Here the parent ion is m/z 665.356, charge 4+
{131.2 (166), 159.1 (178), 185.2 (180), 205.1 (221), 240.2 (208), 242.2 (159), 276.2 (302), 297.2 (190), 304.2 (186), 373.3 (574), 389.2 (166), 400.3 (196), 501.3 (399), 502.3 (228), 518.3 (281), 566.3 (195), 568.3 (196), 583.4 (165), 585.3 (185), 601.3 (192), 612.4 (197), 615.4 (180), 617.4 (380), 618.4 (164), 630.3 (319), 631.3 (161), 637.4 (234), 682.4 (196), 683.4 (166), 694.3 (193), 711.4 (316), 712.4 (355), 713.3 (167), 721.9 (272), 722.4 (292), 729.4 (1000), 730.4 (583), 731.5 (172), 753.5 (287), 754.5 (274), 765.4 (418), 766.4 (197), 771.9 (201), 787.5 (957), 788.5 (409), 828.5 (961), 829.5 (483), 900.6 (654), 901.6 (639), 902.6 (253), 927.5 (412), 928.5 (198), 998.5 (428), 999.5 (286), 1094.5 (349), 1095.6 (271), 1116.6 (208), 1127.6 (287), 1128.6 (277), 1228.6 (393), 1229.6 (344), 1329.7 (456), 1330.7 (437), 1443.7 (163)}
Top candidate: SALQNAGSIAGM[Oxidation]VLTTEAVVVEKPEK
Confidence: near certain
Modifications: oxidation on M12
Elemental formula: C114H196N30O40S
Monoisotopic mass: 2657.3946 Da
Share of listed intensity explained: 48%
Bond coverage: 14 of 25
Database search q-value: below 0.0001
From protein: Chaperonin GroEL 1 (groEL1, Q119S1)
Species: Trichodesmium erythraeum
Neutral mass: 2657.395 Da
Stretches of unproven order: S1-A2, L3-Q4, N5-A6, G7-V13, L14-T15, E25-K26
Annotation: {"y_6+": 729.4, "y_7+": 828.5, "y_6+ isotope": 730.4, "y_3+": 373.3, "y_7+ isotope": 829.5, "y_12+ or b_14+": 1329.7, "y_9+": 998.5, "y_8+": 927.5, "y_4+": 501.3, "y_11+": 1228.6, "b_8-NH3+ or y_6-NH3+": 712.4, "y_11+ isotope": 1229.6, "y_5+": 630.3, "b_8-H2O+ or y_6-H2O+": 711.4, "y_2+": 276.2, "y_10+": 1127.6, "y_9+ isotope": 999.5, "y_13++": 721.9, "y_8+ isotope": 928.5, "y_5-H2O+": 612.4, "b_4+": 400.3, "b_6-NH3+": 568.3, "b_6+": 585.3, "b_2+": 159.1, "a_2+": 131.2, "y_5+ isotope": 631.3}

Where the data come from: Sample origin: Trichodesmium erythraeum IMS101. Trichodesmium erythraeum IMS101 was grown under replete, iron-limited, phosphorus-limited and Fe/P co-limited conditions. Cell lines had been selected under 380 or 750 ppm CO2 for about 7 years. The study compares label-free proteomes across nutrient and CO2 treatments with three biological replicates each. Sample conditions: strain: IMS101. The enzyme used for digestion was trypsin. Source instrument: Orbitrap Fusion. Fragments were measured at unit resolution, so match them within 0.5 m/z.